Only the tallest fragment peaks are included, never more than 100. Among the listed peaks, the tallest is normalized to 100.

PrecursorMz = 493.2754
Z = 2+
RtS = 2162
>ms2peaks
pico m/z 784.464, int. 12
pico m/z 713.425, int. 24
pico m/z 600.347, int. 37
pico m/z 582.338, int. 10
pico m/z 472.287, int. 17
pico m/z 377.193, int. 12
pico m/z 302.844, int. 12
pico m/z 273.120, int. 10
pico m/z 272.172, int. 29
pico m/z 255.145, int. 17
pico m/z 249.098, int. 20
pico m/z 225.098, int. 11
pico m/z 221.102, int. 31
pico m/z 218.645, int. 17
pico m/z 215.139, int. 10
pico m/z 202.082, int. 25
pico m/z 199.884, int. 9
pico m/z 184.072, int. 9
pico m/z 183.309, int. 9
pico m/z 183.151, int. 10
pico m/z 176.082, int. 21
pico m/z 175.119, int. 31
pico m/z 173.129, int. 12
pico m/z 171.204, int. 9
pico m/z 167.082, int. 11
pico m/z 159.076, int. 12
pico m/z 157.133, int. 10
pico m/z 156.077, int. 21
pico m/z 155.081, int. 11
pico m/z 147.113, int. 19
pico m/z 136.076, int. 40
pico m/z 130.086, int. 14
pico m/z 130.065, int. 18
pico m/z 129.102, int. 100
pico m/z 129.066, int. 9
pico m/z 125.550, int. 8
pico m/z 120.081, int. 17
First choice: NSAIQSLPR
Certainty: high
Modifications: none; Theoretical neutral mass: 984.5352 Da; Precursor mass error: +1.0 ppm; Matched intensity: 32%; Bonds covered: 6 of 8; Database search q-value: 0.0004; Order taken from the database: N1-S2, S6-L7
Interpreted peaks: y1 = 175.119 | b2-H2O = 184.072 | b2 = 202.082 | y2-NH3 = 255.145 | y2 = 272.172 | b3 = 273.120 | y4 = 472.287 | y5-H2O = 582.338 | y5 = 600.347 | y6 = 713.425 | y7 = 784.464

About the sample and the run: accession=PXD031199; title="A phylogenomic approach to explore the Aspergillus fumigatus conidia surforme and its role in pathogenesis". Conditions of this sample: material: conidial surface peptides (trypsin shaving); medium: potato dextrose agar. Enzyme used for proteolysis: trypsin. Mass spectrometer used: Q Exactive HF.